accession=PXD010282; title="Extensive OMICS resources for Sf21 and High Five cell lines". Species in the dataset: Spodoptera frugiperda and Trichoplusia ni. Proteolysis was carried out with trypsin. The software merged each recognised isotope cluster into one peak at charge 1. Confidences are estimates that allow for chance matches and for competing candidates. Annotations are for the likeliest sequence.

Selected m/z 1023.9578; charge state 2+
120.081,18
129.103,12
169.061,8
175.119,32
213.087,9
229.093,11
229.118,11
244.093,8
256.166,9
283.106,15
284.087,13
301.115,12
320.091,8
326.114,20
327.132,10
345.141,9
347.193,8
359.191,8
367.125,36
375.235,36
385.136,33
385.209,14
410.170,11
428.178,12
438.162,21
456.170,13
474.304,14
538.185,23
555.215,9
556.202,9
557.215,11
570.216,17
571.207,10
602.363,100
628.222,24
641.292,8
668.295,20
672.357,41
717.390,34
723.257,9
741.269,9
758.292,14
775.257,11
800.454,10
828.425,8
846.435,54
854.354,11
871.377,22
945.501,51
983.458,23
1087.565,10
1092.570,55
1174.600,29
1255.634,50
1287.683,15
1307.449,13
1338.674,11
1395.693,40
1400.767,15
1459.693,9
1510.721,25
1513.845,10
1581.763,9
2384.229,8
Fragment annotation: {"y1 +R": 175.119, "y3 +SI": 375.235, "y4 +V": 474.304, "y6 +GA": 602.363, "y7 +D": 717.390, "y8 +E": 846.435, "y9 +V": 945.501, "y10 +F": 1092.570, "y11 +Y": 1255.634, "y13 +GM(ox)": 1459.693, "b3 +QGD": 301.115, "y8-H2O": 828.425, "y12-CH4SO": 1338.674, "y13-CH4SO": 1395.693, "y14-CH4SO": 1510.721, "y15-CH4SO": 1581.763, "b2-NH3": 169.061, "b3-H2O": 283.106, "b3-NH3": 284.087, "b4-NH3": 385.136, "b5-NH3": 456.170, "b6-H2O": 570.216, "b7-NH3": 628.222, "b8-NH3": 775.257, "internal VE": 229.118, "internal ADG": 244.093, "internal DGM(ox)": 320.091, "internal GDTA": 345.141, "Imm-F": 120.081}
Interpretation: QGDTADGM(ox)YFVEDGAVSIR
Reliability: 0.99
PTMs: oxidation on M8
Molecular formula: C86H131N23O33S
Organism: Spodoptera frugiperda
Stretches of unproven order: Q1-D3, T4-D6, G7-M8, G14-A15, S17-I18